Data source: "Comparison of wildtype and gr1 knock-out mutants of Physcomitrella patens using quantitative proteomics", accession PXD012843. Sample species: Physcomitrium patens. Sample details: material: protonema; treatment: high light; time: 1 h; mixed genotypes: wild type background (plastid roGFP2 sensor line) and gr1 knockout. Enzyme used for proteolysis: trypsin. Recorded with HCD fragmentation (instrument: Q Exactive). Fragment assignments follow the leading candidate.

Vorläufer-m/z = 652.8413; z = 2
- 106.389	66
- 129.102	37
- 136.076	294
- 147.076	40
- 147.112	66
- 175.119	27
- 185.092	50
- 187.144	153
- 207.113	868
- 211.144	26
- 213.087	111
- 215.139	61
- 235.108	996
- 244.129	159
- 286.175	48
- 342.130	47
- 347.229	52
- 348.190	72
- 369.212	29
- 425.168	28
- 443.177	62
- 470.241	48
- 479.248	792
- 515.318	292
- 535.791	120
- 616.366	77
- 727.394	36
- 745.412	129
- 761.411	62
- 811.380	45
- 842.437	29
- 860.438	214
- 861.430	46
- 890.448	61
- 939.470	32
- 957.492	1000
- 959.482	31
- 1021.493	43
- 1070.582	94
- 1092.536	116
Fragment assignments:
ion	m/z
y1+ +K	147.112
y3+ +SL	347.229
y5+ +PA	515.318
y6+ +T	616.366
y7+ +E	745.412
y8+ +D	860.438
y9+ +P	957.492
y9++	479.248
y10+ +L	1070.582
y10++	535.791
b2+ +AY	235.108
b3+ +L	348.190
y1-H2O+	129.102
y7-H2O+	727.394
y9-H2O+	939.470
y9-H2O++	470.241
a2+	207.113
int. PD-CO	185.092
int. LP	211.144
int. PD	213.087
int. PDE	342.130
int. PASL	369.212
int. PDET	443.177
imm. Y	136.076
Matches:
1) AYLPDETPASLK (prob. 0.99)
PTMs: none
Molecular formula: C59H93N13O20
Calculated mass: 1303.6660 Da
Precursor error: +1.6 ppm
Cleavages seen: 8 of 11
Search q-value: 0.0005
Order not fixed by the main ion series: A1-Y2, P8-A9, S10-L11